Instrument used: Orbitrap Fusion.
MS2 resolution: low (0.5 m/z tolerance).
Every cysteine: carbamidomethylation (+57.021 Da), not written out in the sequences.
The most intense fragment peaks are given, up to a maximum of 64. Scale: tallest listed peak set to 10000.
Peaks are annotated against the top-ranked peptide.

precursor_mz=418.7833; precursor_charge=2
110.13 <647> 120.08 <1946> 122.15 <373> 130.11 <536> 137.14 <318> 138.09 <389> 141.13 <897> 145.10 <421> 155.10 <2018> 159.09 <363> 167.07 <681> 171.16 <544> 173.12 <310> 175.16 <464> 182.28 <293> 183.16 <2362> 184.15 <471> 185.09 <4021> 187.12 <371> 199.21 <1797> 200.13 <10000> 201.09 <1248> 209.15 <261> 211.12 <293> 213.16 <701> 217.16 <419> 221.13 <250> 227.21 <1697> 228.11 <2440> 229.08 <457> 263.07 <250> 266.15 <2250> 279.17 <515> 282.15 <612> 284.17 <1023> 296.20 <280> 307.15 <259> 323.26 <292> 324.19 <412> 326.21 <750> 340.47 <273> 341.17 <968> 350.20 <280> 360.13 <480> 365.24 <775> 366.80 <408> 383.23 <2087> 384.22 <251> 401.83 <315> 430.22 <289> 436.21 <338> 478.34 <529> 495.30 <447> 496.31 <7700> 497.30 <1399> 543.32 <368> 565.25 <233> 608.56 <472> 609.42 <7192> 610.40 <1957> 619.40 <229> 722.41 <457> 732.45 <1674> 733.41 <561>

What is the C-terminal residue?
Arginine, i.e. R.

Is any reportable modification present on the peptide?
Yes, it bears a heavy SILAC label on R7.

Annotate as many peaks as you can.
185.09	y1 +R(+10.01)
284.17	y2 +V
383.23	y3 +V
496.31	y4 +L
609.42	y5 +I
722.41	y6 +L
228.11	b2 +NL
341.17	b3 +I
167.07	y1-H2O
266.15	y2-H2O
365.24	y3-H2O
478.34	y4-H2O
211.12	b2-NH3
323.26	b3-H2O
324.19	b3-NH3
436.21	b4-H2O
200.13	a2
384.22	y3 M+1
497.30	y4 M+1
610.40	y5 M+1

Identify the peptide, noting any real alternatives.
NLILVVR(+10.01) [very strong, 99%]